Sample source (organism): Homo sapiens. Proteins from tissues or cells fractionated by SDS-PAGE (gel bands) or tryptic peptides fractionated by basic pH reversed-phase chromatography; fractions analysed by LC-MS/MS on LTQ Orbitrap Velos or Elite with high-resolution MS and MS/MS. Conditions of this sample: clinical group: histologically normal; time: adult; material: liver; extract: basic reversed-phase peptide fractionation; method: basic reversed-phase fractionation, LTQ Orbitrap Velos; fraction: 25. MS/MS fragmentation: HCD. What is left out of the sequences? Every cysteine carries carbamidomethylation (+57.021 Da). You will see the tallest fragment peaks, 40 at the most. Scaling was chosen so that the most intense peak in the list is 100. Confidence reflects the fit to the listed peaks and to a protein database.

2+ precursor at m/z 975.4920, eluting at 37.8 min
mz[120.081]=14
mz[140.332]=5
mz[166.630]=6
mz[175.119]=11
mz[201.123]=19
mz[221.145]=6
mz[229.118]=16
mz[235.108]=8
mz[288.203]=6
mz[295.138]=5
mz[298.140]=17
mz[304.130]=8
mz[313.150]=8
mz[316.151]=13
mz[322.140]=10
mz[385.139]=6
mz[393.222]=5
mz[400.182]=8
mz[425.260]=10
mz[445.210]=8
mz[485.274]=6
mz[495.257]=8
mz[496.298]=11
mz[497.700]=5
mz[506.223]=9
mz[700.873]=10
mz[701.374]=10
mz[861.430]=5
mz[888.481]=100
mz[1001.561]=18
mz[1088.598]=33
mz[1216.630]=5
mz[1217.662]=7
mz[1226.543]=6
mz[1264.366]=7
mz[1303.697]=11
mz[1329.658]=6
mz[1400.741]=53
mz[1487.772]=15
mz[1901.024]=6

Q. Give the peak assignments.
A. {"175.119": "y1", "288.203": "y2", "425.260": "y3", "496.298": "y4", "888.481": "y8", "1001.561": "y9", "1088.598": "y10", "1303.697": "y12", "1400.741": "y13", "700.873": "y13 2+", "1487.772": "y14", "861.430": "y16 2+", "229.118": "b2", "316.151": "b3", "298.140": "b3-H2O", "445.210": "b4-H2O", "201.123": "a2", "235.108": "int SF", "295.138": "int PSQ-H2O", "304.130": "int SFS-H2O", "313.150": "int PSQ", "322.140": "int SFS", "400.182": "int SPSQ", "120.081": "Imm-F", "701.374": "y13 2+ M+1"}

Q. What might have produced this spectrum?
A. {"DLSFSPSQSLPASHAHLR": "very high, 99%"}

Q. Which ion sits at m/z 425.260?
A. Peak m/z 425.260 -> y3: the last 3 residues (HLR), charge 1+.

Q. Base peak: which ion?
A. The peak at m/z 888.481 comes from y8, that is, the last 8 residues (PASHAHLR), charge 1+.